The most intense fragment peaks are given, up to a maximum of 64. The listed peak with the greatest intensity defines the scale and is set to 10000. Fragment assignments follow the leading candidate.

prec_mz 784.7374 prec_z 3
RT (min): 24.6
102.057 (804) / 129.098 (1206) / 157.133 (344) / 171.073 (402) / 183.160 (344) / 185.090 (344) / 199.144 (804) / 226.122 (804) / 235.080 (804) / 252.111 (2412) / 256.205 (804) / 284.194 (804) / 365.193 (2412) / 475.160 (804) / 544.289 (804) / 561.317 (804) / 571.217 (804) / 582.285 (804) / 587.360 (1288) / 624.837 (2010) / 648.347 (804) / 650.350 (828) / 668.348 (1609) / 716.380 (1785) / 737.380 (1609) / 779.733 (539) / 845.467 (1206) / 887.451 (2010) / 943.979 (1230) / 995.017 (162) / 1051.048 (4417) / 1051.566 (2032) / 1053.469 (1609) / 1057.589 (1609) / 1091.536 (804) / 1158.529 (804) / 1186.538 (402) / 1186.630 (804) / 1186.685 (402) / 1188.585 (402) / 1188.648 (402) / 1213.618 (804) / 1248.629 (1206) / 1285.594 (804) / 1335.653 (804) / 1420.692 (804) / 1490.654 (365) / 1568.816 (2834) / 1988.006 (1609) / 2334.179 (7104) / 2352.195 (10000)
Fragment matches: y5+ 587.360, y6+ +E 716.380, y10+ 1057.589, y11+ +E 1186.630, y12++ +I 650.350, y16++ 887.451, y17++ +I 943.979, y18+ +T 1988.006, y19++ +L 1051.048, b2+ +NH 252.111, b3+ +L 365.193, b9+ 1053.469, b2-NH3+ 235.080, b5-H2O+ 561.317, precursor+ 2352.195, internal AIV 284.194, internal TDEE 475.160
Peptide matches:
* NHLTITDEEIEAAAKEEAIVR	0.90
Mass error: -2.8 ppm
Share of listed intensity explained: 49%
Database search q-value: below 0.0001
Observed mass: 2351.190 Da
Order taken from the database: N1-H2, T6-E9, A12-K15, E17-R21

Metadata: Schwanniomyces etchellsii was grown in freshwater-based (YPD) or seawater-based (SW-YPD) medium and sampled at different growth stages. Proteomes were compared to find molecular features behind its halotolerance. Sample conditions: organism: Schwanniomyces etchellsii; strain: CECT 11406; material: yeast cells. Cleaved with trypsin. Analysis was carried out on TripleTOF 6600+.